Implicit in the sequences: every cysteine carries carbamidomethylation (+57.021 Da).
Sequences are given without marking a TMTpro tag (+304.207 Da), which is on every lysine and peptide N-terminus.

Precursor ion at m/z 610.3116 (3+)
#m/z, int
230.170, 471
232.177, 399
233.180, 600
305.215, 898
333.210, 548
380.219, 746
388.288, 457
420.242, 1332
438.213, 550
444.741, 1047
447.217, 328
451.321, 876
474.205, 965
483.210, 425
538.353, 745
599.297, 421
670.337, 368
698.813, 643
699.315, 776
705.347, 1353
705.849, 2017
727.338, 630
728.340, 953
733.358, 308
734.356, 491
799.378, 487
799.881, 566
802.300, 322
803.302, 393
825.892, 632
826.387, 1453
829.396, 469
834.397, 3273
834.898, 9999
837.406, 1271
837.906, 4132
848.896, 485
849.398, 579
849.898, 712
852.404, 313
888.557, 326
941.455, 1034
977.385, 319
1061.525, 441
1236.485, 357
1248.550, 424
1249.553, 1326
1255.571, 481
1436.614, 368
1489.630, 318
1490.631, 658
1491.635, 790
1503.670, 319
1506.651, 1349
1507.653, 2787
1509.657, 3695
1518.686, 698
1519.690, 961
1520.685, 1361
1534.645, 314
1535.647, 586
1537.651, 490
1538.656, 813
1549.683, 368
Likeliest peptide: unknown
Measured neutral mass: 1827.913 Da

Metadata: Sample species: Mus musculus. Sample details: strain: 3T3-L1; material: preadipocytes; method: TMTpro labelling, no fractionation. Cleavage enzyme: trypsin. The peptide ions were fragmented by HCD.